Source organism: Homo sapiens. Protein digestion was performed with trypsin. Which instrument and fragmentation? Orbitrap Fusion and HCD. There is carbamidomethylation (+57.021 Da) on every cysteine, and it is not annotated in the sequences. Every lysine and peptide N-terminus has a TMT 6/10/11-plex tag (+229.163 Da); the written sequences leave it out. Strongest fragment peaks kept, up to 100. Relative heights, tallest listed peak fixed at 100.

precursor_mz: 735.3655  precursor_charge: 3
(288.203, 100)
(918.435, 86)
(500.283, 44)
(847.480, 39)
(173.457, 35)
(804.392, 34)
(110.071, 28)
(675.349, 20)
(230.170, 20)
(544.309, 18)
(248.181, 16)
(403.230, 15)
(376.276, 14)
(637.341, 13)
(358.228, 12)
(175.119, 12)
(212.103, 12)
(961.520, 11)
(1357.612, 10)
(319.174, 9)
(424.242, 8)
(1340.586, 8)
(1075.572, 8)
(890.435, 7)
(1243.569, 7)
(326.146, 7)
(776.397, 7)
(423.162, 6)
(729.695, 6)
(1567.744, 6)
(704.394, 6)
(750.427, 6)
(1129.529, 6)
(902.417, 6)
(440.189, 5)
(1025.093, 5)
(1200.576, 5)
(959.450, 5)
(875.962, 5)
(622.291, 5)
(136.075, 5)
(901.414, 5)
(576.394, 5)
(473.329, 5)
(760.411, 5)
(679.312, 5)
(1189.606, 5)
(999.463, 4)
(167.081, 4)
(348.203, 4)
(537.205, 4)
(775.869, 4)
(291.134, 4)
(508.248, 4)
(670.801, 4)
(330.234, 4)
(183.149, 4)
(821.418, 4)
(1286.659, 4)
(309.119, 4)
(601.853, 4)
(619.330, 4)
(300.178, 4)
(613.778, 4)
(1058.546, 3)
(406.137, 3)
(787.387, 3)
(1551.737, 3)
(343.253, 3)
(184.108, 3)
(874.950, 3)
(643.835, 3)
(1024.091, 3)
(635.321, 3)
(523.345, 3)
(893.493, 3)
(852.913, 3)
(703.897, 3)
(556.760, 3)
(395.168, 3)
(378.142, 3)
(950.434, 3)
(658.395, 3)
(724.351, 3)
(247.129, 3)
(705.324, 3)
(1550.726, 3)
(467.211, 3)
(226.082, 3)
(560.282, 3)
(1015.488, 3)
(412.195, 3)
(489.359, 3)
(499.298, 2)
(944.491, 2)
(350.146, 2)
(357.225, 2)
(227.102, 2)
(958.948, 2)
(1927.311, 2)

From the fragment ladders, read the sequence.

The neutral mass calculated from the precursor m/z 735.3655 and charge 3+ is 2203.075 Da.

We read the y series from the C-terminus, starting from water plus a proton (19.018):
y1 175.119: +156.101 = R
y2 288.203: +113.084 = L/I
y3 403.230: +115.027 = possibly D
y4 500.283: +97.053 = P
y5 637.341: +137.058 = H
y6 750.427: +113.086 = L/I
y7 847.480: +97.053 = P
y8 961.520: +114.040 = N
y9 1075.572: +114.052 = N
y10 1189.606: +114.034 = N
y11 1286.659: +97.053 = P
Whole peptide (MH+) minus the last y ion: 917.42 = residues left unassigned

b series, read from the N-terminus, beginning at a proton (1.007):
b1 358.228: +357.221 = Q with the terminal +229.16
b2 544.309: +186.081 = W
b3 675.349: +131.040 = M
b4 804.392: +129.043 = E
b5 918.435: +114.043 = N
b6 1015.488: +97.053 = P
b7 1129.529: +114.041 = N
b8 1243.569: +114.040 = N
b9 1357.612: +114.043 = N
b11 1567.744: +210.132 = maybe L/I + P; order not shown

Combined: QWMENPNNNPLHP(115.027 Da)LR. These steps give only the mass of each gap. Read L as L or I.

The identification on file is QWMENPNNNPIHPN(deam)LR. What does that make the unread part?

- N(deam): calculated 115.027, observed 115.027
The peptide's calculated mass is 2203.080 Da.

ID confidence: 0.99
Peak labels: [(110.071, "H immonium"), (175.119, "y1+"), (184.108, "internal-NP-CO"), (212.103, "internal-NP"), (230.170, "intact tag"), (288.203, "y2+"), (319.174, "y5++"), (326.146, "internal-NPN"), (330.234, "a1+"), (348.203, "internal-PIH"), (350.146, "internal-HPN(deam)"), (358.228, "b1+"), (403.230, "y3+"), (424.242, "y7++"), (440.189, "internal-NPNN"), (500.283, "y4+"), (544.309, "b2+"), (560.282, "internal-PIHPN(deam)"), (635.321, "y11-NH3++"), (637.341, "y5+"), (643.835, "y11++"), (675.349, "b3+"), (729.695, "prec-NH3+++"), (750.427, "y6+"), (776.397, "a4+"), (804.392, "b4+"), (847.480, "y7+"), (852.913, "b12++"), (890.435, "a5+"), (901.414, "b5-NH3+"), (918.435, "b5+"), (944.491, "y8-NH3+"), (950.434, "b14-NH3++"), (958.948, "b14++"), (959.450, "b14++ isotope"), (961.520, "y8+"), (1015.488, "b6+"), (1058.546, "y9-NH3+"), (1075.572, "y9+"), (1129.529, "b7+"), (1189.606, "y10+"), (1243.569, "b8+"), (1286.659, "y11+"), (1340.586, "b9-NH3+"), (1357.612, "b9+"), (1550.726, "b11-NH3+"), (1551.737, "b11-NH3+ isotope"), (1567.744, "b11+")]